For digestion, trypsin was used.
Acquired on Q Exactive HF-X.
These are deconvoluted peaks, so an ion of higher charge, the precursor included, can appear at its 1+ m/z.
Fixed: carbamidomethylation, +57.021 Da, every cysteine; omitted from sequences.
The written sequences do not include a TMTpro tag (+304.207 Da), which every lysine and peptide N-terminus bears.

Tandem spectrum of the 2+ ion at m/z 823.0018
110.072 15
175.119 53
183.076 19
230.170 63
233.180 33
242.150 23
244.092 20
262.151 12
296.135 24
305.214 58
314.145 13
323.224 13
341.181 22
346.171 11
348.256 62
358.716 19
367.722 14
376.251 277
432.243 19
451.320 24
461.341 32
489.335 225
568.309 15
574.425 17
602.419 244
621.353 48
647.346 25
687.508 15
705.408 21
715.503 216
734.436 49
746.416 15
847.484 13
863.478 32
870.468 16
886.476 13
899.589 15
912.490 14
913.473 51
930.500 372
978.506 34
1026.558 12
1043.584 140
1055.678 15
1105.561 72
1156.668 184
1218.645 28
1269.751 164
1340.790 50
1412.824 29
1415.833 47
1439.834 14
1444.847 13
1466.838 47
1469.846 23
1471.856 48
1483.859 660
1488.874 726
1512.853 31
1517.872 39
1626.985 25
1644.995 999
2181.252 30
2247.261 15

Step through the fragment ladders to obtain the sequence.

The 2+ precursor at m/z 823.0018 corresponds to a neutral mass of 1643.989 Da.

With water plus a proton (19.018) as the starting point, the y ladder from the C-terminus reads:
y1 175.119: +156.101 = R
y2 262.151: +87.032 = S
y? 647.346: +385.195 = a stretch that the mass alone does not identify
y? 746.416: +99.070 = V
y? 930.500: +184.084 = a gap that could be P + S
y? 1043.584: +113.084 = L/I
y? 1156.668: +113.084 = L/I
y? 1269.751: +113.083 = L/I
Difference between MH+ and the last y ion: 375.25 = A with the terminal +304.21

b series, read from the N-terminus, starting from a proton (1.007):
b1 376.251: +375.244 = A with the terminal +304.21
b2 489.335: +113.084 = L/I
b3 602.419: +113.084 = L/I
b4 715.503: +113.084 = L/I
b6 899.589: +184.086 = a gap that could be P + S
b? 1055.678: +156.089 = a gap that could be R, or G + V

Between the cleavages of b 1055.678 and y 647.346, by the precursor mass: 57.02 = G
Between the cleavages of b 1055.678 and y 262.151, by the precursor mass: 328.17 = a stretch that the mass alone does not identify

These steps get as far as ALLL{184.086}VG{328.17}SR, leaving the gaps open. Each L may be isoleucine.

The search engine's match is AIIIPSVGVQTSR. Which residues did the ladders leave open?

PS accounts for the 184.086 gap (calc. 184.085).
VQT accounts for the 328.17 gap (calc. 328.175).
Total: 1643.989 Da calculated, 1643.989 Da from the precursor.

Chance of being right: 99%
Annotation:
  175.12 y(1)
  262.15 y(2)
  305.21 cleaved tag
  341.18 int PSVG
  346.17 y(3)-NH3
  348.26 a(1)
  376.25 b(1)
  461.34 a(2)
  489.34 b(2)
  568.31 int PSVGVQ
  574.43 a(3)
  602.42 b(3)
  647.35 y(6)
  687.51 a(4)
  715.50 b(4)
  746.42 y(7)
  899.59 b(6)
  912.49 y(9)-H2O
  913.47 y(9)-NH3
  930.50 y(9)
  1026.56 y(10)-NH3
  1043.58 y(10)
  1055.68 b(8)
  1156.67 y(11)
  1269.75 y(12)
  1645.00 precursor